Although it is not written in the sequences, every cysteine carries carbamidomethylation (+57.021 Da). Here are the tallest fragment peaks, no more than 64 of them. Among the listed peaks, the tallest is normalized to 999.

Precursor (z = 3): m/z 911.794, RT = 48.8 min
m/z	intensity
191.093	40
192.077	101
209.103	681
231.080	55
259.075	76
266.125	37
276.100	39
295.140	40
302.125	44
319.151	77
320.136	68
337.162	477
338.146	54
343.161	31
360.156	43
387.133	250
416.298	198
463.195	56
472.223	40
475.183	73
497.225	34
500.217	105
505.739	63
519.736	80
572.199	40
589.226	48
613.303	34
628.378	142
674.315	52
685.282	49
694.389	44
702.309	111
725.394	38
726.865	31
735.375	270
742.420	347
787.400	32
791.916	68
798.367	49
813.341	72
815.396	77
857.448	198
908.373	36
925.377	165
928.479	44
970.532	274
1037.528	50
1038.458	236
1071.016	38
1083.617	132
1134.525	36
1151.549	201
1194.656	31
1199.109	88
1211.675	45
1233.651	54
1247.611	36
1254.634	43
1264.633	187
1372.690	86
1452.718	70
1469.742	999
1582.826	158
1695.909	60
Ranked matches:
  AHQPFDDNLLLPCQ[+0.9840]IIDNPDKLR	0.95
Mods: deamidation on Q14
Elemental formula: C120H189N33O38S
Calculated mass: 2732.3592 Da
Share of listed intensity explained: 84%
Cleavages seen: 13 of 22
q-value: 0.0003
From protein: Fe-S oxidoreductase (COPRO5265_1239, B5Y9U8)
Position in protein: 376-398
Organism: Coprothermobacter proteolyticus
Observed mass: 2732.360 Da
Annotated peaks:
191.09 → b2-H2O
209.10 → b2
266.13 → int. HQ
319.15 → b3-H2O
320.14 → b3-NH3
337.16 → b3
343.16 → int. DNL
360.16 → int. PFD
387.13 → int. PCQ[+0.9840]
416.30 → y3
463.20 → b8(2+)
475.18 → int. PFDD
500.22 → int. LPCQ[+0.9840]
519.74 → b9(2+)
589.23 → int. PFDDN
613.30 → int. PCQ[+0.9840]II
628.38 → y5
702.31 → int. PFDDNL
725.39 → y6-NH3
726.87 → y12-NH3(2+)
735.38 → y12(2+)
742.42 → y6
791.92 → y13(2+)
857.45 → y7
925.38 → b8
970.53 → y8
1038.46 → b9
1083.62 → y9
1134.53 → b10-NH3
1151.55 → b10
1194.66 → y10-H2O
1199.11 → y20(2+)
1247.61 → b11-NH3
1254.63 → y21-NH3(2+)
1264.63 → b11
1372.69 → y11
1452.72 → y12-NH3
1469.74 → y12
1582.83 → y13
1695.91 → y14

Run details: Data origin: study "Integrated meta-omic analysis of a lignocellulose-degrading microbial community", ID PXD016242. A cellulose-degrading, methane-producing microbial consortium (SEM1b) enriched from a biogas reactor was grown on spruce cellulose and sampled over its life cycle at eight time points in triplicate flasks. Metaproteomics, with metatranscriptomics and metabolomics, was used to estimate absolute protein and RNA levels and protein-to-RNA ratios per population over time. The protease here was trypsin. Note that the data were acquired on Q Exactive with HCD fragmentation.